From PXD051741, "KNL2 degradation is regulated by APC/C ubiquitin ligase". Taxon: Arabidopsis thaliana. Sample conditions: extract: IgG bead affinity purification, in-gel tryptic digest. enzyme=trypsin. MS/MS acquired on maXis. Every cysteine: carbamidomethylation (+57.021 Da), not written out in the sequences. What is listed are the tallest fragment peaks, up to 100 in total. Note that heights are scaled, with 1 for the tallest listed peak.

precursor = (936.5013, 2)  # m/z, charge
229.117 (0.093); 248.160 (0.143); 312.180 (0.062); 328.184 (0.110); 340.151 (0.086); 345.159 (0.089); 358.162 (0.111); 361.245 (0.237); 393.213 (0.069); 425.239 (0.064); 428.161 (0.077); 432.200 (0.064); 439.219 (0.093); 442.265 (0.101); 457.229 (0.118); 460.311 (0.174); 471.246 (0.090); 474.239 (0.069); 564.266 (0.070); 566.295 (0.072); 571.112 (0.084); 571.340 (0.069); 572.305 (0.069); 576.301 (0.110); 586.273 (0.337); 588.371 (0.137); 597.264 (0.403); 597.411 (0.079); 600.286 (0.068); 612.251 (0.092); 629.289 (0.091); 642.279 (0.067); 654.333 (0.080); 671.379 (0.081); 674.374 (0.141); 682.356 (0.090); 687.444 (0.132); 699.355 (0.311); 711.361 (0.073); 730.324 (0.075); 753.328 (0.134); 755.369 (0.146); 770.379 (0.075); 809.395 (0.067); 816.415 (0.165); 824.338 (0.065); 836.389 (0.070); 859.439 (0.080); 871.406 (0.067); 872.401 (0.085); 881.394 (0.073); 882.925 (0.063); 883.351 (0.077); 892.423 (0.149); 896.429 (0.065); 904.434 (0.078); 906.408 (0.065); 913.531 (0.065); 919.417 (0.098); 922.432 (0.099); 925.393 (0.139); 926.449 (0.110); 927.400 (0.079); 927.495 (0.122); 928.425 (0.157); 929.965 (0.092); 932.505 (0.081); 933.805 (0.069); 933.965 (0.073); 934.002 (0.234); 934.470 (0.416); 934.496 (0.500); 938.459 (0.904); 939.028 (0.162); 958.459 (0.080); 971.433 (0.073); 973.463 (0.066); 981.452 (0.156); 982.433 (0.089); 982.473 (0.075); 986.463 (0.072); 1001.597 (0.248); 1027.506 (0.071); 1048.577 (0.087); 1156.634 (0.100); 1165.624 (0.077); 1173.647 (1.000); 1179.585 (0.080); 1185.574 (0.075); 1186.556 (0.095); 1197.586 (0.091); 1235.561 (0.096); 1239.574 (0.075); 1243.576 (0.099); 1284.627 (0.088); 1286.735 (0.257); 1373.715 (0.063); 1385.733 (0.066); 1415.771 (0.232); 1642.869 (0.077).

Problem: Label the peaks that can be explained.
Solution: b2 at 229.117; y2 at 248.160; b3 at 328.184; internal VEE-H2O at 340.151; internal VEE at 358.162; y3 at 361.245; b4-H2O at 439.219; y8-NH3++ at 442.265; b4 at 457.229; y4 at 460.311; internal VEEI at 471.246; y5-NH3 at 571.340; b5 at 586.273; y5 at 588.371; y6 at 687.444; b6 at 699.355; b8 at 871.406; precursor-H2O++ at 927.495; y9 at 1001.597; y11-NH3 at 1156.634; y11 at 1173.647; b11 at 1185.574; b12 at 1284.627; y12 at 1286.735; y13 at 1415.771

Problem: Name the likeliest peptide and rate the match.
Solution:
  EVVEEIGDTNVVQVITK (near certain)

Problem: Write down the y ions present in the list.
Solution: y2, y3, y4, y5, y6, y9, y11, y12 and y13.

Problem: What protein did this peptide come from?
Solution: (thale cress) hypothetical protein (AT9943_LOCUS11738, A0A7G2EPM8), residues 313 to 329; the same sequence is also encoded elsewhere (other genes: 2).

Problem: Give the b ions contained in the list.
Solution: b2, b3, b4, b5, b6, b8, b11 and b12.